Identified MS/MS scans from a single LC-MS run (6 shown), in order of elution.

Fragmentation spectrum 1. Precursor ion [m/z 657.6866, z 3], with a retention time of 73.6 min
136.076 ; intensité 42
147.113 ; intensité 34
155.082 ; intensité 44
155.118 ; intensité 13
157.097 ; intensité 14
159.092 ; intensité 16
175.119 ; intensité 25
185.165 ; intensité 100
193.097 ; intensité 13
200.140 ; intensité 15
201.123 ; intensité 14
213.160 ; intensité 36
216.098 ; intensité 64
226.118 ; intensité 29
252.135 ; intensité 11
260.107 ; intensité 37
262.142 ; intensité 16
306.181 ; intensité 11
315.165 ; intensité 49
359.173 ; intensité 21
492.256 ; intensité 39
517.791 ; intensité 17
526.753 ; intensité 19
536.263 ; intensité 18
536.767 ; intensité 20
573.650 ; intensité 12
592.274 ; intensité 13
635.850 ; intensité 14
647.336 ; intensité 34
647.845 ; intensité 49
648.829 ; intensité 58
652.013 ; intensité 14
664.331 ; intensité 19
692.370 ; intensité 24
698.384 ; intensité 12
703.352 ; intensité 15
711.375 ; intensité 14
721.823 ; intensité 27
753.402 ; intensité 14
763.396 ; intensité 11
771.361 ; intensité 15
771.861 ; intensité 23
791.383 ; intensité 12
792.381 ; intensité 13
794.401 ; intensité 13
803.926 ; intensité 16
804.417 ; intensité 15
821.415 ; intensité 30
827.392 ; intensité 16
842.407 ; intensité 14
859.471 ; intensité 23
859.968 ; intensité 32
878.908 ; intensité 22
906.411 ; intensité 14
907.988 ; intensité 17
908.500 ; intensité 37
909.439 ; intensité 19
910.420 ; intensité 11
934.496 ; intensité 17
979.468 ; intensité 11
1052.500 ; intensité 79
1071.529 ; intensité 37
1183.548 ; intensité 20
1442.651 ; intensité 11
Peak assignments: 175.119 [y(1) +R]; 492.256 [y(4) +PGY]; 692.370 [y(6) +SI]; 821.415 [y(7) +E]; 934.496 [y(8) +L]; 753.402 [y(14)++]; 803.926 [y(15)++ +T]; 909.439 [b(10)]; 200.140 [a(3)]; 652.013 [prec-NH3+++]; 136.076 [imm Y]
Leading candidate: GLGHTGGTLDKLESIPGYR [0.90]

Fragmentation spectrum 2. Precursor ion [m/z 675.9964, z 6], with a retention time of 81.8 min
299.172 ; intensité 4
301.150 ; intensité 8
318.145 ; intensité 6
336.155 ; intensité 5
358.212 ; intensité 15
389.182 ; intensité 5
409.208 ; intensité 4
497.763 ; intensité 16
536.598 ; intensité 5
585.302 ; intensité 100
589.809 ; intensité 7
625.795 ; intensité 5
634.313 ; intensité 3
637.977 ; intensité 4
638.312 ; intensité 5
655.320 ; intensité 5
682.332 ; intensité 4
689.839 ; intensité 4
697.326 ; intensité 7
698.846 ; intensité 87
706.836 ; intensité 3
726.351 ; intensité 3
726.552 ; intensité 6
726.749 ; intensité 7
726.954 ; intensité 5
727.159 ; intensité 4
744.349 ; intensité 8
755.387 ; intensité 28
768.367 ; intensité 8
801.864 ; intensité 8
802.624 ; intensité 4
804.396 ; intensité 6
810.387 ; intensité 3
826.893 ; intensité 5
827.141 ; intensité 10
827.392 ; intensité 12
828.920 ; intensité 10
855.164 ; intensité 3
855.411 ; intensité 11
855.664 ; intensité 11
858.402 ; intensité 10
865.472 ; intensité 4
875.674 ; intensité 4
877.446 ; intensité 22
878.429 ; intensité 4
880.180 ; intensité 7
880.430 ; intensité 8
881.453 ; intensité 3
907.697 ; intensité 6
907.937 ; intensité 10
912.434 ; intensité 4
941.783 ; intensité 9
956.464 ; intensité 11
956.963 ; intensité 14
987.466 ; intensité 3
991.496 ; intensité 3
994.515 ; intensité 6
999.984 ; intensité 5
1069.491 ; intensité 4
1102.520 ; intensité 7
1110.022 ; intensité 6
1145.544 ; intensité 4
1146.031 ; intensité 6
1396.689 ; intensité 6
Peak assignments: 409.208 [y(3) +FDK]; 697.326 [y(5) +C(+57.02)K]; 768.367 [y(6) +A]; 881.453 [y(7) +I]; 744.349 [y(12)++]; 801.864 [y(13)++ +D]; 858.402 [y(14)++ +L]; 907.937 [y(15)++ +V]; 956.464 [y(16)++ +P]; 637.977 [y(16)+++]; 999.984 [y(17)++ +S]; 1110.022 [y(19)++ +GY]; 1145.544 [y(20)++ +A]; 941.783 [y(25)+++]; 987.466 [y(26)+++ +H]; 336.155 [b(3) +SFT]; 634.313 [b(6) +AQV]; 655.320 [y(11)-H2O++]; 318.145 [b(3)-H2O]; 389.182 [b(4)-H2O]; 804.396 [b(15)-NH3++]; 299.172 [int AQV]; 301.150 [int TAQ]; 638.312 [y(16)+++ isotope]; 956.963 [y(16)++ isotope]
Leading candidate: SFTAQVIVMNHPGEIHAGYSPVLDC(+57.02)HTAHIAC(+57.02)KFDK [0.90]

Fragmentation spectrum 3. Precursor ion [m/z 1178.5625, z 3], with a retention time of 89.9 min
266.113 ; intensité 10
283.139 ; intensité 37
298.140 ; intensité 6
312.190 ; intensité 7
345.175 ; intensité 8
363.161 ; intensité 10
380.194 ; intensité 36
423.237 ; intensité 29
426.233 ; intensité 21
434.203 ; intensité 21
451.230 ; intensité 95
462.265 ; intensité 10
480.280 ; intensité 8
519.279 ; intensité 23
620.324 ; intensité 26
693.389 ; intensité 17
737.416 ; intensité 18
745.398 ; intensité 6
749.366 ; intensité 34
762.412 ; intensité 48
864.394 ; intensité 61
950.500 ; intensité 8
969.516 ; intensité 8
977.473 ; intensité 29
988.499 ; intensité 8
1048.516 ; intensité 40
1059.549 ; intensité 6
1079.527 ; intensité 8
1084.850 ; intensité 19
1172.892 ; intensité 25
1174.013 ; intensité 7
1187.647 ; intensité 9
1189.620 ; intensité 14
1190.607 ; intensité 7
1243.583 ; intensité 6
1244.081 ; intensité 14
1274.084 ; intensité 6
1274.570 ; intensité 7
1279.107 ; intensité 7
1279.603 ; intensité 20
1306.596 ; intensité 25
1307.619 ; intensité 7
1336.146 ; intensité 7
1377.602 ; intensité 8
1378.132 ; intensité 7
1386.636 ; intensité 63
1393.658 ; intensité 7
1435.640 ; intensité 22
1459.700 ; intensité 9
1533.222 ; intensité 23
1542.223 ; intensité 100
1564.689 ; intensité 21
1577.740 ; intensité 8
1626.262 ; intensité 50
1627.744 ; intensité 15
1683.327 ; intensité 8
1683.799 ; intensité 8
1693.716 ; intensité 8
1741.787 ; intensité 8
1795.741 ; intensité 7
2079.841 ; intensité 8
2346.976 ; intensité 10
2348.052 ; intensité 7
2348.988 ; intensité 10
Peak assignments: 519.279 [y(5)]; 620.324 [y(6) +T]; 749.366 [y(7) +E]; 864.394 [y(8) +D]; 977.473 [y(9) +I]; 1048.516 [y(10) +A]; 1306.596 [y(12) +EE]; 1435.640 [y(13) +E]; 1564.689 [y(14) +E]; 1693.716 [y(15) +E]; 2079.841 [y(18) +EQE]; 1174.013 [y(21)++ +PAV]; 1386.636 [y(25)++]; 1542.223 [y(28)++ +PTI]; 1577.740 [y(29)++ +A]; 1626.262 [y(30)++ +P]; 283.139 [b(3) +APN]; 380.194 [b(4) +P]; 451.230 [b(5) +A]; 762.412 [b(8) +PTI]; 988.499 [b(10) +PE]; 1059.549 [b(11) +A]; 1187.647 [b(12) +K]; 1243.583 [b(23)++]; 1279.107 [b(24)++ +A]; 345.175 [y(3)-H2O]; 1377.602 [y(25)-H2O++]; 1378.132 [y(25)-NH3++]; 1533.222 [y(28)-H2O++]; 266.113 [b(3)-NH3]; 363.161 [b(4)-NH3]; 434.203 [b(5)-NH3]; 745.398 [b(8)-NH3]; 423.237 [a(5)]; 1172.892 [prec-NH3+++]; 298.140 [int PEA]; 312.190 [int PTI]; 426.233 [int PEAK]; 480.280 [int PAPTI]; 1244.081 [b(23)++ isotope]; 1279.603 [b(24)++ isotope]
Leading candidate: APNPAPTIPEAKPAVEQEEEEEEAIDETGVESK [0.99]

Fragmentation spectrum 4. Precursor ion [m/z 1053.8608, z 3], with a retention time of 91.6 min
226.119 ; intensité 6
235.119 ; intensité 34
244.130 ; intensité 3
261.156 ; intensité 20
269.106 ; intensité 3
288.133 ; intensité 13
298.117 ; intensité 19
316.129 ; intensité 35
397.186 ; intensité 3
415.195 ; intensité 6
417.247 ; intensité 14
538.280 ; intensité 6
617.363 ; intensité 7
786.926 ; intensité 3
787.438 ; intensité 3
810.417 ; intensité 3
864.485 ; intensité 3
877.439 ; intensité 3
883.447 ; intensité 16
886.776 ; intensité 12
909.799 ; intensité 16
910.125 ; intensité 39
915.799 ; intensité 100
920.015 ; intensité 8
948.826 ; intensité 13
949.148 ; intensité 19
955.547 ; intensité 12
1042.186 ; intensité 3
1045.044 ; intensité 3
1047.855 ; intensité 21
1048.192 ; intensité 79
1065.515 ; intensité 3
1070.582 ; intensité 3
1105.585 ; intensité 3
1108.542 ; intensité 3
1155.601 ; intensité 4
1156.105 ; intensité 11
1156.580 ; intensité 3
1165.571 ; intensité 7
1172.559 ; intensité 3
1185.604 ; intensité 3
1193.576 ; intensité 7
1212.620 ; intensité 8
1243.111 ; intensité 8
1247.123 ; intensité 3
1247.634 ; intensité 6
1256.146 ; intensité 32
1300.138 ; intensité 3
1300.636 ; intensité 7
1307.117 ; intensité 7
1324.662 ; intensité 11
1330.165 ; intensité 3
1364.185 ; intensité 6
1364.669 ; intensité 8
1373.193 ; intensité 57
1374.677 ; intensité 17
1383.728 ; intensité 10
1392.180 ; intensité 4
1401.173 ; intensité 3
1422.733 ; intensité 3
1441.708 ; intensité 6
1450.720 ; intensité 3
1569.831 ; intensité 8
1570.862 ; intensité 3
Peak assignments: 261.156 [y(2) +NK]; 417.247 [y(4) +GV]; 617.363 [y(6) +SL]; 786.926 [y(15)++]; 1155.601 [y(21)++]; 1212.620 [y(22)++ +N]; 1256.146 [y(23)++ +S]; 1324.662 [y(24)++ +H]; 1373.193 [y(25)++ +P]; 915.799 [y(25)+++]; 1422.733 [y(26)++ +V]; 948.826 [y(26)+++]; 316.129 [b(2) +EW]; 415.195 [b(3) +V]; 1172.559 [b(20)++]; 244.130 [y(2)-NH3]; 1070.582 [y(11)-NH3]; 1247.123 [y(23)-H2O++]; 1247.634 [y(23)-NH3++]; 1364.185 [y(25)-H2O++]; 1364.669 [y(25)-NH3++]; 298.117 [b(2)-H2O]; 397.186 [b(3)-H2O]; 1307.117 [b(23)-NH3++]; 1392.180 [b(25)-NH3++]; 1441.708 [b(26)-NH3++]; 288.133 [a(2)]; 1047.855 [prec-H2O+++]; 1048.192 [prec-NH3+++]; 235.119 [int PH]
Leading candidate: EWVPHSNTC(+57.02)SLYIRPTMIGTQASLGVNK [0.90]

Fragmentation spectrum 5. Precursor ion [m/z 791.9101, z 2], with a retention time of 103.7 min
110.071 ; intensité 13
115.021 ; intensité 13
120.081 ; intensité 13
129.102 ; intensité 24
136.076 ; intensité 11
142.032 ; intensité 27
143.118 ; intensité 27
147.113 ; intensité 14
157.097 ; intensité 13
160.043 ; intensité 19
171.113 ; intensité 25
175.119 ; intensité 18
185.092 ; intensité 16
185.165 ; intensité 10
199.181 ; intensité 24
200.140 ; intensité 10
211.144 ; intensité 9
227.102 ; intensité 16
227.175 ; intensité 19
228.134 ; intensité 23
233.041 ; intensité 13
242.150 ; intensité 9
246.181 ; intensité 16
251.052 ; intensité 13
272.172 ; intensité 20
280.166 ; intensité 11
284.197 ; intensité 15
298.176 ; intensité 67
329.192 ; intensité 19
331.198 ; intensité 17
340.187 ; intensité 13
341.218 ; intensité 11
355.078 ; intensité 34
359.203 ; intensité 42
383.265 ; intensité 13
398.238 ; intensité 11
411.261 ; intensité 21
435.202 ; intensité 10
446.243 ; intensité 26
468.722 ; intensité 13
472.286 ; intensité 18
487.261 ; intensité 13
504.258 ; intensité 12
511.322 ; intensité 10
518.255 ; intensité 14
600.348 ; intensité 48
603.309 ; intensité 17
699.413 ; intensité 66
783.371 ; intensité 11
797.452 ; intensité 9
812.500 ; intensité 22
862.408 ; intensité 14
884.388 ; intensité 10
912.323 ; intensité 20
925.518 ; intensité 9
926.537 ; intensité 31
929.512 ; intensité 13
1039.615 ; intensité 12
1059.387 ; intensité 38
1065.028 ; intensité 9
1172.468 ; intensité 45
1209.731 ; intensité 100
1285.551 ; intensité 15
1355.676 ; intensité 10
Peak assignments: 175.119 [y(1) +R]; 329.192 [y(3) +PG]; 487.261 [y(5) +GT]; 699.413 [y(7) +LV]; 812.500 [y(8) +L]; 926.537 [y(9) +N]; 884.388 [b(8)]; 398.238 [y(8)-NH3++]
Leading candidate: (-17.03)-QLQSGC(+57.02)NLLVGTPGR [0.85]; none of these [0.15]

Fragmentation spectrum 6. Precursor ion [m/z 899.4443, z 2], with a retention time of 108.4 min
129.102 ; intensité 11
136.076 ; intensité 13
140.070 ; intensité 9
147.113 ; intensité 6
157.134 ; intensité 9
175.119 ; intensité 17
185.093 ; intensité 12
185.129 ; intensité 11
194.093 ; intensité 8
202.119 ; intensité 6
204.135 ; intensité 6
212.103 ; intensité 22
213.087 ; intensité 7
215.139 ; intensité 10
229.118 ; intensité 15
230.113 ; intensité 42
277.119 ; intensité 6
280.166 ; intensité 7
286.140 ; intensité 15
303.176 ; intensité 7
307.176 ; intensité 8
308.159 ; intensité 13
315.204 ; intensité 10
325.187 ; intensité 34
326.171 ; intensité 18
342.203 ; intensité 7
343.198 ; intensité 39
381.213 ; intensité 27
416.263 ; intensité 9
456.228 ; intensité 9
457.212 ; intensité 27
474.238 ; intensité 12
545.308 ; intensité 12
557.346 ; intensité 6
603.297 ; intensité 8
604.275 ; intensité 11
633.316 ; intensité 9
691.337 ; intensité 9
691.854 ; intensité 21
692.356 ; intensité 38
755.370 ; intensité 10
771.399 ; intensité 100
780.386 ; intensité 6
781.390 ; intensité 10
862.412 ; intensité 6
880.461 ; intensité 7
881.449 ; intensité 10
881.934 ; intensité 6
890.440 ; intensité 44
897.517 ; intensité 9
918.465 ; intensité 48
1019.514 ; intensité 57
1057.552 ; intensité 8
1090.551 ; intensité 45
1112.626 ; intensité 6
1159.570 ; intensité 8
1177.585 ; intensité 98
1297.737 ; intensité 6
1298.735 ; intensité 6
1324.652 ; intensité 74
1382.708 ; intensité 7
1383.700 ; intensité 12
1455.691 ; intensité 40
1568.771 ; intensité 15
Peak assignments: 175.119 [y(1) +R]; 303.176 [y(2) +Q]; 416.263 [y(3) +I]; 545.308 [y(4) +E]; 771.399 [y(6) +PE]; 918.465 [y(7) +F]; 1019.514 [y(8) +T]; 1090.551 [y(9) +A]; 1177.585 [y(10) +S]; 1324.652 [y(11) +F]; 1455.691 [y(12) +M]; 1568.771 [y(13) +L]; 230.113 [b(2) +QT]; 343.198 [b(3) +L]; 474.238 [b(4) +M]; 1159.570 [y(10)-H2O]; 212.103 [b(2)-H2O]; 213.087 [b(2)-NH3]; 325.187 [b(3)-H2O]; 326.171 [b(3)-NH3]; 456.228 [b(4)-H2O]; 457.212 [b(4)-NH3]; 603.297 [b(5)-H2O]; 604.275 [b(5)-NH3]; 862.412 [b(8)-H2O]; 202.119 [a(2)]; 315.204 [a(3)]; 890.440 [prec-H2O++]; 215.139 [int TL]
Leading candidate: QTLMFSATFPEEIQR [0.99]

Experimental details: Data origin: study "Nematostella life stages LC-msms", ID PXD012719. Species: Nematostella vectensis. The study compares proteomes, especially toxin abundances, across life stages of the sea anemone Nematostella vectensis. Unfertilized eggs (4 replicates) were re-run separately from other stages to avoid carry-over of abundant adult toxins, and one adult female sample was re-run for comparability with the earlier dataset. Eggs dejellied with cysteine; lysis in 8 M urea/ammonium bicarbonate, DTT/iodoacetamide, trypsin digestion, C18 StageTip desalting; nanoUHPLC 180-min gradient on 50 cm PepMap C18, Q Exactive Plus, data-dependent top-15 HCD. Digested with trypsin. Note that fragmentation was by HCD.